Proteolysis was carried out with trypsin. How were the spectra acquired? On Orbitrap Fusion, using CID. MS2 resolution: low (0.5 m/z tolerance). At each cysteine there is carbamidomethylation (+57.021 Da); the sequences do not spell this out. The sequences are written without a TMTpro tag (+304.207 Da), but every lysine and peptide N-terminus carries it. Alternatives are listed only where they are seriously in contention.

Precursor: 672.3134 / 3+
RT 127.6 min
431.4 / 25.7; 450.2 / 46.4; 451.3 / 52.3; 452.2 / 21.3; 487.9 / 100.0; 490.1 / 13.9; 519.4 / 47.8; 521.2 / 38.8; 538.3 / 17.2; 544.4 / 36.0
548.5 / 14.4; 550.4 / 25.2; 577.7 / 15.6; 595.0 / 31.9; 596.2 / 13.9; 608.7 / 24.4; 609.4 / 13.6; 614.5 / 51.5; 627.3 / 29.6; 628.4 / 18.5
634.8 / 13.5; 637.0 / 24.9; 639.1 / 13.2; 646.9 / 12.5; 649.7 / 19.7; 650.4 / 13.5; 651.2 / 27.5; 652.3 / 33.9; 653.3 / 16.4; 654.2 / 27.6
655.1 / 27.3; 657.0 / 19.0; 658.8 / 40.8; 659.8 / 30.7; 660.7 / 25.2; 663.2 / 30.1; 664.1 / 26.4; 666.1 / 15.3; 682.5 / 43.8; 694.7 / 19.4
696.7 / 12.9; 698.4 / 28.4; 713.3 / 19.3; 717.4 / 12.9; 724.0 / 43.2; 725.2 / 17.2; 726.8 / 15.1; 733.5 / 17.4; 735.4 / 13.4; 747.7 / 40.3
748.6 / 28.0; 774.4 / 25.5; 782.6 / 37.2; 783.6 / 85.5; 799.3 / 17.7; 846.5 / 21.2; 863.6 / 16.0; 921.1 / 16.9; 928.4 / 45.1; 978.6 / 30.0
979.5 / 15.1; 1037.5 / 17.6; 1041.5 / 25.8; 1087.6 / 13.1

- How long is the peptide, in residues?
  Its length is 15 residues.

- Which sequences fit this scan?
  1. GEAGQNLLEM[Oxidation]MACDR, strong, 95%

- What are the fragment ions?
  y3 (450.2), b7 2+ (487.9), y4 (521.2), b8 2+ or b3-H2O (544.4), y9 2+ (577.7), y10 2+ (634.8), y5 (652.3), y5 isotope (653.3), b10 2+ (682.5), b12 2+ (783.6), y6 (799.3), b13 2+ (863.6), b14 2+ (921.1), y7 (928.4), y8 (1041.5), b8 (1087.6)

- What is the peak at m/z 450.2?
  Identity of m/z 450.2: y3 - the last 3 residues (CDR), charge 1+.

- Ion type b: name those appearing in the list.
  b7, b8, b10, b12, b13 and b14.

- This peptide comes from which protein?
  RANBP2-like and GRIP domain-containing protein 1 (RGPD1, P0DJD0), residues 328 to 342; it is shared, with other genes numbering 4.